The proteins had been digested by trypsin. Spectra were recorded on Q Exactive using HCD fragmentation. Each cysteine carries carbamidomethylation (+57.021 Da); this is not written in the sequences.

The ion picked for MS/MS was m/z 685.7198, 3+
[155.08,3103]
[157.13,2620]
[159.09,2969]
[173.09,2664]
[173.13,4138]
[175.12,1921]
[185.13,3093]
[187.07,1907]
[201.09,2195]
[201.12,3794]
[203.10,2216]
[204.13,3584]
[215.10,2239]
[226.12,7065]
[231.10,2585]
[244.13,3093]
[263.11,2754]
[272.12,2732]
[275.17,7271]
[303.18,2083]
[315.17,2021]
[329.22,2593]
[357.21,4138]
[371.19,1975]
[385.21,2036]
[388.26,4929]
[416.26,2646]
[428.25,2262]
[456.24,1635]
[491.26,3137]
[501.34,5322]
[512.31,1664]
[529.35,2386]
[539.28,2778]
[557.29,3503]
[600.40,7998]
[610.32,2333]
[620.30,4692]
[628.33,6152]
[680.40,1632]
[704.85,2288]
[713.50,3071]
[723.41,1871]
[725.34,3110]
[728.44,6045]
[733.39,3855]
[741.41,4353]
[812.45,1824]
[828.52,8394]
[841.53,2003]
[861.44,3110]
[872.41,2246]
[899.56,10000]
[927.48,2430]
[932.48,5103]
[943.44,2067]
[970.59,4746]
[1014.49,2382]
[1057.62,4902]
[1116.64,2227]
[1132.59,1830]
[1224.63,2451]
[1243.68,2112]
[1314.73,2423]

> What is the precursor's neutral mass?
Applying (m/z − 1.00728) × 3 yields 2054.138 Da.

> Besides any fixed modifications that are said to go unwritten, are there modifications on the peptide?
Modifications to report: none.

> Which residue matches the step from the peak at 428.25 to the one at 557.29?
The gap amounts to 129.04; the matching residue is glutamate (E) at residue mass 129.04.

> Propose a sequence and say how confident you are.
ATAIAEAIADASAADLVLIAGK 0.90

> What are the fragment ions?
b2-H2O (155.08), AI-CO internal (157.13), b2 (173.09), AI internal (185.13), AD internal (187.07), AE internal (201.09), y2 (204.13), b3-H2O (226.12), b3 (244.13), AEA internal (272.12), y3 (275.17), a4 (329.22), b4 (357.21), AIAD internal (371.19), AIAE internal (385.21), y4 (388.26), b5 (428.25), y5 (501.34), b6-H2O (539.28), b6 (557.29), b7-H2O (610.32), b7 (628.33), y7 (713.50), b8-H2O (723.41), b8 (741.41), b9 (812.45), y8 (828.52), y9 (899.56), b10 (927.48), y10 (970.59), y11 (1057.62), y13 (1243.68), y14 (1314.73)